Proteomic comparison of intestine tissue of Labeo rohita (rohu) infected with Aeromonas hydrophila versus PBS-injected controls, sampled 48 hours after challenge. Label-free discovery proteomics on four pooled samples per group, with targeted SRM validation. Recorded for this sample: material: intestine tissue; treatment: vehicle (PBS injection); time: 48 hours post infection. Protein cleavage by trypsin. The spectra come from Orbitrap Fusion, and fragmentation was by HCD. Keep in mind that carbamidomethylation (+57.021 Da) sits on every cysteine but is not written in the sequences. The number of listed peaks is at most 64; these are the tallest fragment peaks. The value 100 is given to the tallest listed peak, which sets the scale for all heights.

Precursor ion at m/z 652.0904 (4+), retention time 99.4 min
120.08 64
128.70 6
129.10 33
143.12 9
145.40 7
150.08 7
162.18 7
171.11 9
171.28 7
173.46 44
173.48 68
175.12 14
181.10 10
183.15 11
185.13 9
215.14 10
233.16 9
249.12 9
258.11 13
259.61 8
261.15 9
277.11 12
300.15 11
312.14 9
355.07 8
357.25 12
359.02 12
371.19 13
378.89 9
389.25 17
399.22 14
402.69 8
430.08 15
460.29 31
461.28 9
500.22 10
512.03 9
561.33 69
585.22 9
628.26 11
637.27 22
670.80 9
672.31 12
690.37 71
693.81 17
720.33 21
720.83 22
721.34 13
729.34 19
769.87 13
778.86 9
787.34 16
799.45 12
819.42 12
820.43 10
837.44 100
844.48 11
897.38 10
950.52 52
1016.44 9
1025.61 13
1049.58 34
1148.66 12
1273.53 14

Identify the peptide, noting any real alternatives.
- VKEDAEDQTAADLAVVLFETATLR (99%)

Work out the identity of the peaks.
120.08 is imm(F); 143.12 is internal AV-CO; 171.11 is internal AV; 175.12 is y1+; 185.13 is internal LA; 215.14 is internal TL; 233.16 is internal LF-CO; 249.12 is internal FE-CO; 258.11 is internal AAD; 261.15 is internal LF; 277.11 is internal FE; 300.15 is internal ADL; 371.19 is internal AADL; 389.25 is y3+; 399.22 is internal DLAV; 460.29 is y4+; 500.22 is b9-NH3++; 561.33 is y5+; 628.26 is b12-H2O++; 637.27 is b12++; 672.31 is b6+; 690.37 is y6+; 693.81 is b13++; 720.33 is b14-H2O++; 720.83 is b14-NH3++; 729.34 is b14++; 769.87 is b15-H2O++; 778.86 is b15++; 787.34 is b7+; 819.42 is y7-H2O+; 837.44 is y7+; 897.38 is b8-H2O+; 950.52 is y8+; 1016.44 is b9+; 1049.58 is y9+; 1148.66 is y10+; 1273.53 is b12+

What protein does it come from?
Endoplasmin (H4Q32_021802, A0ABQ8MSC1), residues 702 to 725; number of other genes with the same peptide: 1.

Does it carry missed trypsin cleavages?
Total missed: 1 (after K2).

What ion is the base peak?
You are looking at y7+ at m/z 837.44, which corresponds to the last 7 residues (FETATLR), charge 1+.

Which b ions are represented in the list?
b6, b7, b9, b12, b13, b14 and b15.